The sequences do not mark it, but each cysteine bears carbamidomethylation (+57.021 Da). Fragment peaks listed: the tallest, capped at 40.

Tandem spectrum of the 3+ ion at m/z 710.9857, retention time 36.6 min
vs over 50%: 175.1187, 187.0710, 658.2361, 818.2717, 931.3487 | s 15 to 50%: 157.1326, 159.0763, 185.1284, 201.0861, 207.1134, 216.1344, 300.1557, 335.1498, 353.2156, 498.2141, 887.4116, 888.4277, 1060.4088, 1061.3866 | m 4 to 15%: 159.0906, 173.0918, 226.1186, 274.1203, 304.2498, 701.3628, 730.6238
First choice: GEICDKLALAELCCYCR
Conf.: firm, 99%
Error: -0.6 ppm | Cleavages seen: 10 of 16 | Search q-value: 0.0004 | Precursor neutral mass: 2129.935 Da
Assignments: y5+ 818.2717; y1+ 175.1187; y4+ 658.2361; y6+ 931.3487; b2+ 187.0710; a2+ 159.0763; int(AE) 201.0861; b8+ 887.4116; int(LA-CO) 157.1326; y7+ 1060.4088; y3+ 498.2141; int(LA) 185.1284; b3+ 300.1557; y2+ 335.1498; int(IC) 274.1203; int(AE-CO) 173.0918

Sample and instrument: The sample was obtained from Hemiscolopendra marginata. Conditions of this sample: material: whole venom; treatment: spiked with E. coli protein standards. Enzymatic digestion was performed using trypsin. Which instrument? Q Exactive.